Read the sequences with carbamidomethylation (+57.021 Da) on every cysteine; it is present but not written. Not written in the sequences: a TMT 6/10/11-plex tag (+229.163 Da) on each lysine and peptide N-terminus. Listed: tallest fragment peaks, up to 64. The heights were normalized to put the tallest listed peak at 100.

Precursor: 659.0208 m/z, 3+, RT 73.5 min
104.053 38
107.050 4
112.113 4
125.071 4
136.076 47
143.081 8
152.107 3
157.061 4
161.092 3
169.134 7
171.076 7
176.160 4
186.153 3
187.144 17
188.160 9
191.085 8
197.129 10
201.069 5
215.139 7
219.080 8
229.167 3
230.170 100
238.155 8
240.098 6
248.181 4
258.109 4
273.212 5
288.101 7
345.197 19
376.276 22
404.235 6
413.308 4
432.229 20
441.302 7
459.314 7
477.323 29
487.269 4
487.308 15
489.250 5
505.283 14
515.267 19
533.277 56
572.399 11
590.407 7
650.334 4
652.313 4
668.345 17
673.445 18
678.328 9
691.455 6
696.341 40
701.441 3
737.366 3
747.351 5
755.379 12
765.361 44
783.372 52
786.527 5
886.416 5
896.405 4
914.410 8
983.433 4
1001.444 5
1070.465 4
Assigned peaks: no assignments
What it could be: unidentified
Neutral mass: 1974.041 Da

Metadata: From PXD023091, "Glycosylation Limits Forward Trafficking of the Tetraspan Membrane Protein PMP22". The sample under study is from Homo sapiens. HEK293 cells transfected with myc-PMP22 variants; anti-myc co-IP from CHAPS lysates, chloroform/methanol precipitation, trypsin digestion, TMT 6-plex labelling; MudPIT LC-MS/MS on Q Exactive HF or Exploris 480, DDA HCD. Sample details: strain: HEK293; material: cell lysate; treatment: anti-myc co-immunoprecipitation (PMP22 bait); extract: anti-myc immunoprecipitate; method: TMT 6-plex, MudPIT LC-MS/MS. The proteins had been digested by trypsin. Method used for fragmentation: HCD.